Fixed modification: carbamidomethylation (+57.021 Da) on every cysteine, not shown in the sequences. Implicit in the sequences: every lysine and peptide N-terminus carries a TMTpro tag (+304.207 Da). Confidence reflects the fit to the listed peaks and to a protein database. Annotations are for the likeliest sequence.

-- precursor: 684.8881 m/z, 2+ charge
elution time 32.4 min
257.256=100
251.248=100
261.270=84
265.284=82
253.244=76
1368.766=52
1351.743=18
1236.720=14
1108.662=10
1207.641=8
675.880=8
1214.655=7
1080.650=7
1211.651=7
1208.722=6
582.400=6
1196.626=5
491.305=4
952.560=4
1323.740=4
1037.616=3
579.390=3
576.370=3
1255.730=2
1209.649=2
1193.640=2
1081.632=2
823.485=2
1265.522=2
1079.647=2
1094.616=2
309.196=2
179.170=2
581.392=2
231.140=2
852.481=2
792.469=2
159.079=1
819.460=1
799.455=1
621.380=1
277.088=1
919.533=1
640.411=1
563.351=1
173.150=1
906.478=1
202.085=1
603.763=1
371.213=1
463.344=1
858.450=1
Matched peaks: 1037.62: b5, 1108.66: b6, 1236.72: b7, 1208.72: a7, 675.88: p-18^2, 1368.77: p
Likeliest peptide: KGGEGAQN
How sure: 0.35
Neutral mass: 1367.762 Da

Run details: Taxon: Cricetulus griseus. Experimental condition: run type: fraction series; strain: CHO-K1 GS; material: cells; extract: tryptic peptides, high pH reversed-phase fraction; fraction: fraction 2. Digested with trypsin. The mass spectrometer used for acquisition was timsTOF Pro.